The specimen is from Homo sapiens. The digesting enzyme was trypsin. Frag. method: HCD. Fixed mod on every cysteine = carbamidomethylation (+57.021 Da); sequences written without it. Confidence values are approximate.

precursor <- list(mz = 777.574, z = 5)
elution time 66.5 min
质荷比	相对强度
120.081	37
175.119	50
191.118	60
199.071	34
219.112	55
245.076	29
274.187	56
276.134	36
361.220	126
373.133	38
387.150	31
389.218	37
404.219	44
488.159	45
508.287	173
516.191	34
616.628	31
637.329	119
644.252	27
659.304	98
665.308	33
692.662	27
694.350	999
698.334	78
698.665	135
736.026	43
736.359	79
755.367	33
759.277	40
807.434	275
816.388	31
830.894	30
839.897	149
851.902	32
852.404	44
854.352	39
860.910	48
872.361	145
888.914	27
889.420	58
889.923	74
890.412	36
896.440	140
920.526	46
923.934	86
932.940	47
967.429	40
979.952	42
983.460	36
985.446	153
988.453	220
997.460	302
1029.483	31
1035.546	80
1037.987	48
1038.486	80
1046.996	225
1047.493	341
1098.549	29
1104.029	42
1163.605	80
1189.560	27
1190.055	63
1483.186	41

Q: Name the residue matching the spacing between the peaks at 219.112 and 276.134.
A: With a residue mass of 57.021, glycine (G) matches the gap of 57.022.

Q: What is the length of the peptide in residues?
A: 37 residues in total.

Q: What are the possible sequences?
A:
#1 AFGINTDSLYHELSTAGSEVIGDVDEGADLLGEFSVR (confidence 0.99)

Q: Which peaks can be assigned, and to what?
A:
175.119 → y1
274.187 → y2
361.220 → y3
508.287 → y4
637.329 → y5
694.350 → y6
807.434 → y7
404.219 → y7 2+
920.526 → y8
1035.546 → y9
1163.605 → y11
839.897 → y16 2+
896.440 → y17 2+
219.112 → b2
276.134 → b3
389.218 → b4
860.910 → b16 2+
889.420 → b17 2+
932.940 → b18 2+
997.460 → b19 2+
1046.996 → b20 2+
1189.560 → b23 2+
830.894 → y16-H2O 2+
816.388 → b15-H2O 2+
851.902 → b16-H2O 2+
852.404 → b16-NH3 2+
923.934 → b18-H2O 2+
988.453 → b19-H2O 2+
1037.987 → b20-H2O 2+
1038.486 → b20-NH3 2+
191.118 → a2
245.076 → int DE
373.133 → int DEGA
387.150 → int GDVD
120.081 → Imm-F
889.923 → b17 2+ isotope
1047.493 → b20 2+ isotope
1190.055 → b23 2+ isotope

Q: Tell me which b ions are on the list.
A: b2, b3, b4, b16, b17, b18, b19, b20 and b23.

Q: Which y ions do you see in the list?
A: y1, y2, y3, y4, y5, y6, y7, y8, y9, y11, y16 and y17.

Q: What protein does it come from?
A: C-Jun-amino-terminal kinase-interacting protein 3 (MAPK8IP3, Q9UPT6), residues 374 to 410.